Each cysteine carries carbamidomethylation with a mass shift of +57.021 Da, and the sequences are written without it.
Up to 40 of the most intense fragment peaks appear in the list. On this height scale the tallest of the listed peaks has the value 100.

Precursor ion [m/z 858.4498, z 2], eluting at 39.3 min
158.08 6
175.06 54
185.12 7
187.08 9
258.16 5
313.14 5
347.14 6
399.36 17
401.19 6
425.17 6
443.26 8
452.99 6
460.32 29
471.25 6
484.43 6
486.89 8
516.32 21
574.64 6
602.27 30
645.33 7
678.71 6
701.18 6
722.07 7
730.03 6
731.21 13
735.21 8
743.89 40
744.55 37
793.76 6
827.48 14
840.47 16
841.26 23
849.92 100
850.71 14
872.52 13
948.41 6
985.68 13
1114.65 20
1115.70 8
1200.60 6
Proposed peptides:
1. NDRTDEIKVEVLER	firm, 99%
Modifications: none | Elemental formula: C71H122N22O27 | Calculated monoisotopic mass: 1714.8850 Da | Matched intensity: 65% | Backbone bonds with an ion: 8 of 13 | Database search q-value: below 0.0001 | Protein: Polyribonucleotide nucleotidyltransferase (pnp, A0QVQ5) | Protein positions: 300-313 | Stretches of unproven order: N1-D2, R3-D5, V11-E13
Fragment assignments:
849.92	precursor-H2O++
175.06	y1
743.89	y12++
744.55	y6
602.27	b5
516.32	y4
1114.65	y9
827.48	b7-NH3
731.21	b6
985.68	y8
872.52	y7
486.89	b8++
1115.70	y9 M+1
645.33	y5
1200.60	b10
484.43	y8-H2O++
158.08	y1-NH3

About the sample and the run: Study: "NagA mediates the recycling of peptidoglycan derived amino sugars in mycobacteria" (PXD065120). This one is from Mycolicibacterium smegmatis. Sample conditions: material: whole cells; medium: Middlebrook 7H9; time: mid-exponential phase (OD600 0.8); genotype: nagA deletion mutant. The digest was prepared with trypsin. Instrument | Orbitrap Fusion. Expect fragment mass errors of up to 0.5 m/z.